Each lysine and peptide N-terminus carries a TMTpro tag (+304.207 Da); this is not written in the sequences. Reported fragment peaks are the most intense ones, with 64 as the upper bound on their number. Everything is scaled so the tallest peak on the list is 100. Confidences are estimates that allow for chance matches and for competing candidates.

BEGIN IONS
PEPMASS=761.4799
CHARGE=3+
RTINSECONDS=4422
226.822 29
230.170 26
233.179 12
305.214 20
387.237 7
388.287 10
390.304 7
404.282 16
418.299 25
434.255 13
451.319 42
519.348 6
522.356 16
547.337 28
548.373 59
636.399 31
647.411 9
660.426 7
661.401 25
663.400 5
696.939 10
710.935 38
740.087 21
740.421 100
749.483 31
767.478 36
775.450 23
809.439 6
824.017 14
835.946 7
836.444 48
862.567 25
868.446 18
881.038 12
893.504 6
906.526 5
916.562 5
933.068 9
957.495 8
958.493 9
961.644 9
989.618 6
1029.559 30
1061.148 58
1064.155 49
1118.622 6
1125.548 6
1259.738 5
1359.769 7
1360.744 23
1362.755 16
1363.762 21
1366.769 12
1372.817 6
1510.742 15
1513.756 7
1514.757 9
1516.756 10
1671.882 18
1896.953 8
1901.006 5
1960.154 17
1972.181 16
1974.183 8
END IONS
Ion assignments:
cleaved tag 305.214
a1 390.304
b1 418.299
y1 451.319
a2 519.348
y2 522.356
b2 547.337
y3 636.399
b3 660.426
b6++ 661.401
b7++ 710.935
y4 749.483
b8++ 767.478
b4 775.450
b9++ 824.017
y5 862.567
b10++ 881.038
b11++ 916.562
y11++ 933.068
Best match: IELDNKVIINAK
Confidence in the match: secure
Other contenders: none in contention
PTMs: only the fixed ones
Formula: C85[13C]21H183N19[15N]6O28
Backbone bonds with an ion: 10 of 11
Protein: Translation initiation factor IF-1 (infA, Q6MPA6)
Protein positions: 24-35

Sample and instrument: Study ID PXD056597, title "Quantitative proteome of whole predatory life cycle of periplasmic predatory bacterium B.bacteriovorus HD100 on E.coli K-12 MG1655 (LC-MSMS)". The sample was obtained from Bdellovibrio bacteriovorus HD100. Protease used: trypsin. Which instrument? Orbitrap Fusion Lumos.